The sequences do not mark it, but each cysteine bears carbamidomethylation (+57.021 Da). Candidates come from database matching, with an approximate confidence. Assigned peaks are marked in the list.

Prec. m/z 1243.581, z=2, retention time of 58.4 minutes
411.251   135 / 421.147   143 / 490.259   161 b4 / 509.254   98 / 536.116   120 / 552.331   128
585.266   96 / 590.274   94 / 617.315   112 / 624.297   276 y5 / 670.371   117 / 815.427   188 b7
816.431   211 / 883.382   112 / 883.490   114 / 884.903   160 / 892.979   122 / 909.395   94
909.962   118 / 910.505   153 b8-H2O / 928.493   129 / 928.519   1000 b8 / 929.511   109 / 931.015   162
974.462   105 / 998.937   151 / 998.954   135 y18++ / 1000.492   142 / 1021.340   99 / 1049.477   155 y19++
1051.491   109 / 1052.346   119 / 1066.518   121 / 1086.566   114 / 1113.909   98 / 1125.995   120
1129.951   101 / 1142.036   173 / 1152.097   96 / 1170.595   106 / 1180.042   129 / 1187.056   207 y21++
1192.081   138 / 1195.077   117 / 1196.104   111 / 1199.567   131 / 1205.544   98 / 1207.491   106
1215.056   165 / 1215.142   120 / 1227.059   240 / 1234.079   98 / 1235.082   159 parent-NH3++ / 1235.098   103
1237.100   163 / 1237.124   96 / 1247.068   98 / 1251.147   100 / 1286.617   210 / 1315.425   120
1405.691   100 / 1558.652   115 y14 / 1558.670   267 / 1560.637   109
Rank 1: IQFTPDLLPSDCTGSMVFDQSK [0.90]
Molecular formula: C108H168N26O37S2
Monoisotopic mass: 2485.1505 Da
Bond coverage: 6 of 21
Protein match: MoxR family ATPase (NEF87_004460, A0ABY6HXC1)
Taxon: Candidatus Lokiarchaeum
Neutral mass: 2485.147 Da

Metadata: The sample was taken from Candidatus Lokiarchaeum ossiferum. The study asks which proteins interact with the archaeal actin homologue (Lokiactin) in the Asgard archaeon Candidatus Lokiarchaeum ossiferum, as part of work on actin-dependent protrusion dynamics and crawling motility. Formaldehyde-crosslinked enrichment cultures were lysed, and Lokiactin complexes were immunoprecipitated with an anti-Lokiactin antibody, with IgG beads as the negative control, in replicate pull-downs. Mild formaldehyde crosslinking, detergent lysis, anti-Lokiactin or IgG magnetic-bead IP; on-bead LysC/trypsin digestion, C18 StageTips; nanoLC (Aurora C18, 60 min gradient) on timsTOF HT in DDA-PASEF mode; FragPipe label-free quantification. Proteins were subjected to digestion with trypsin. Spectrometer: timsTOF HT.